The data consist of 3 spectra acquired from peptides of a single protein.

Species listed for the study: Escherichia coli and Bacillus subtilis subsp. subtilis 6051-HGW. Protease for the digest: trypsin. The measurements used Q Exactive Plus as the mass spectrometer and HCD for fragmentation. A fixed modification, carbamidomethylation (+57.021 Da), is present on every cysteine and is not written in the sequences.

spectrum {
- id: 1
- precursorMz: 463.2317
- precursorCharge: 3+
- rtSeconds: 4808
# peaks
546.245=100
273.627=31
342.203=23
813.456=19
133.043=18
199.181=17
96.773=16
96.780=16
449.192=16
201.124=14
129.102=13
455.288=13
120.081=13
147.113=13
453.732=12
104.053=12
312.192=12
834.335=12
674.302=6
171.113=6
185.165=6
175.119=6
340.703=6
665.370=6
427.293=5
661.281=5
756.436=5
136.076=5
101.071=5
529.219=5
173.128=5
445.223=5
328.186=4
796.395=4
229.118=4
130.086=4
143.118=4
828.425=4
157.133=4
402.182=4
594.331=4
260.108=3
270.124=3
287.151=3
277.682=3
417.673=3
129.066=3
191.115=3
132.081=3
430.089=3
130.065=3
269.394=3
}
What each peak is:
- 546.245: y4
- 273.627: y4++
- 342.203: b3
- 133.043: immonium C(cam)
- 199.181: a2
- 449.192: y3
- 201.124: LD-CO internal
- 455.288: b4
- 834.335: y7
- 674.302: y6
- 175.119: y1
- 427.293: a4
- 101.071: GA-CO internal
- 529.219: y4-NH3
- 328.186: DIV internal
- 229.118: LD internal
- 260.108: VC internal
- 417.673: y7++
- 129.066: GA internal
Best hit: LLDIVCGAPNCR
ID confidence: high

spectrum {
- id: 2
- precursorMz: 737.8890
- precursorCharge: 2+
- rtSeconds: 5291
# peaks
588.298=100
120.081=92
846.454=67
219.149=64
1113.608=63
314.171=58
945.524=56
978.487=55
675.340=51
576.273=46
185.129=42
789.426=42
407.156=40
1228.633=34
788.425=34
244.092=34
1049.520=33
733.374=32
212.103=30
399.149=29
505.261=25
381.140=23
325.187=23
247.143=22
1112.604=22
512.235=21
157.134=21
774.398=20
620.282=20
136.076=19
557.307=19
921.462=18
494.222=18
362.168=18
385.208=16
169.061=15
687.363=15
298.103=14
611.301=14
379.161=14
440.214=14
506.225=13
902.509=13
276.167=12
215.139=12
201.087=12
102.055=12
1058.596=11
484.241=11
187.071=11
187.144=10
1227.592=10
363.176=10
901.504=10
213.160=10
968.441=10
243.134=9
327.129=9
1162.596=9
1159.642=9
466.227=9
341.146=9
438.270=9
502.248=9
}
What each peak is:
- 846.454: y8
- 945.524: y9
- 733.374: y7
- 399.149: b4-H2O
- 505.261: y5
- 512.235: b5-H2O
- 620.282: y6
- 169.061: b2-H2O
- 298.103: b3-H2O
- 611.301: b6-H2O
- 102.055: a1
- 1058.596: y10
- 187.071: b2
- 1159.642: y11
Best hit: EGETLVLLDGTEAK
ID confidence: high
Looks chimeric with: IAELAGFSVPENTK (2+, m/z 738.39): b2 185.129, b3 314.171, y5 588.298, y6 687.363, y7 774.398, y8 921.462, y9 978.487, y10 1049.520

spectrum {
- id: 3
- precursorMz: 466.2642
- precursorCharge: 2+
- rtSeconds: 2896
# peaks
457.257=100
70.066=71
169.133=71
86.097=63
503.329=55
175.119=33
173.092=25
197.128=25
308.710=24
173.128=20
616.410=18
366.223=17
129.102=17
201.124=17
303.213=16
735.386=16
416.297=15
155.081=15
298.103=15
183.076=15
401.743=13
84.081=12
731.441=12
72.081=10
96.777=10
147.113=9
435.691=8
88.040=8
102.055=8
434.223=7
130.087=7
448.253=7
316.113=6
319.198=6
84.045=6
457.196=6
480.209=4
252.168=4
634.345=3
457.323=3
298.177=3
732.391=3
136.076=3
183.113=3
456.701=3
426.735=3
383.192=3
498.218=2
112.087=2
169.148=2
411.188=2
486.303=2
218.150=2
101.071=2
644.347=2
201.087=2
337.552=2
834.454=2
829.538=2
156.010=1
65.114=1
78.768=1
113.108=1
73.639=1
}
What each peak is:
- 457.257: parent-H2O++
- 86.097: immonium L/I
- 503.329: y4
- 175.119: y1
- 173.092: a2
- 308.710: y5++
- 173.128: LS-CO internal
- 616.410: y5
- 366.223: y6++
- 201.124: LS internal
- 303.213: y2
- 416.297: y3
- 298.103: b3-H2O
- 183.076: b2-H2O
- 401.743: y7++
- 84.081: immonium K-NH3
- 731.441: y6
- 88.040: immonium D
- 102.055: a1
- 316.113: b3
- 84.045: immonium E-H2O
- 252.168: y4++
- 183.113: LS-H2O internal
- 498.218: b5-H2O
- 112.087: immonium R-NH3
- 411.188: b4-H2O
- 486.303: y4-NH3
- 201.087: b2
Best hit: EADLSLKR
ID confidence: high

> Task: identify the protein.
Phenylalanine--tRNA ligase beta subunit (pheT, Q8XE32, Escherichia coli).

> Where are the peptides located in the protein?
LLDIVCGAPNCR (74-85), EGETLVLLDGTEAK (283-296), EADLSLKR (490-497).

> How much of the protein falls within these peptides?
34 of 795 residues covered (4%).